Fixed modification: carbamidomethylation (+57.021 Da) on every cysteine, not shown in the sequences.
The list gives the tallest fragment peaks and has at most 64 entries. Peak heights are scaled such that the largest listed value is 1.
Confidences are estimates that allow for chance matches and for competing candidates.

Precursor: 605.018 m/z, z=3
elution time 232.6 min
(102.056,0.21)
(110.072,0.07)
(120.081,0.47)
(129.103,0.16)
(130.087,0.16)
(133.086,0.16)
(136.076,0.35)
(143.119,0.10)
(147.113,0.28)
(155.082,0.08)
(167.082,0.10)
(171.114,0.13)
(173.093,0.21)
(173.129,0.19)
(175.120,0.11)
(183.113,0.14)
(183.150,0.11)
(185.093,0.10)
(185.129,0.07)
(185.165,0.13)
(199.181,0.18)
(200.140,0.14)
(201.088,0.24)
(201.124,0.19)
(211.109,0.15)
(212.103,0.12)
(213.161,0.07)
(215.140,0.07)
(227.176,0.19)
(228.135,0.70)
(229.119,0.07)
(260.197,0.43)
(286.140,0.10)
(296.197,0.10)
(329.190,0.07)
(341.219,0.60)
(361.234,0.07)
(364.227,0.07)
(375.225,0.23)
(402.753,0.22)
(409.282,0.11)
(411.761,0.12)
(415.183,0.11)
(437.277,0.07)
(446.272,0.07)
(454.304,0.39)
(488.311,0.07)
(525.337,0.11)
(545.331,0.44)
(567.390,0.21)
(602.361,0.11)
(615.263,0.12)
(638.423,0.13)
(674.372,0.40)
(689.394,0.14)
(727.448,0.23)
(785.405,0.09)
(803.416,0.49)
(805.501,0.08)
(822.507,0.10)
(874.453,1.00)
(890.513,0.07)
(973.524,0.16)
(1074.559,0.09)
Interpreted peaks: 147.113 y1, 260.197 y2, 375.225 y3, 488.311 y4, 545.331 y5, 674.372 y6, 803.416 y7, 874.453 y8, 973.524 y9, 228.135 b2, 341.219 b3, 454.304 b4, 567.390 b5, 638.423 b6, 129.103 y1-H2O, 130.087 y1-NH3, 785.405 y7-H2O, 211.109 b2-NH3, 437.277 b4-NH3, 822.507 b8-H2O, 200.140 a2, 143.119 internal VA-CO, 155.082 internal AT-H2O, 171.114 internal VA, 173.093 internal AT, 173.129 internal TV-CO, 183.113 internal TV-H2O, 185.129 internal IA, 199.181 internal LL-CO, 201.088 internal AE, 201.124 internal TV, 227.176 internal LL, 229.119 internal LD, 286.140 internal GLD, 415.183 internal EGLD, 102.056 immonium E
Peptide matches:
#1 INLLIATTVAEEGLDIK - 0.99
Molecular formula: C81H141N19O27; Calculated monoisotopic mass: 1812.0244 Da; Intensity explained: 70%; From protein: Interferon-induced helicase C domain-containing protein 1 (IFIH1, Q9BYX4); Species: Homo sapiens; Neutral mass: 1812.032 Da

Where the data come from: Organism of origin: Homo sapiens. Experimental condition: material: cell line; strain: TOV112D. The protease used was trypsin. Fragmentation = HCD.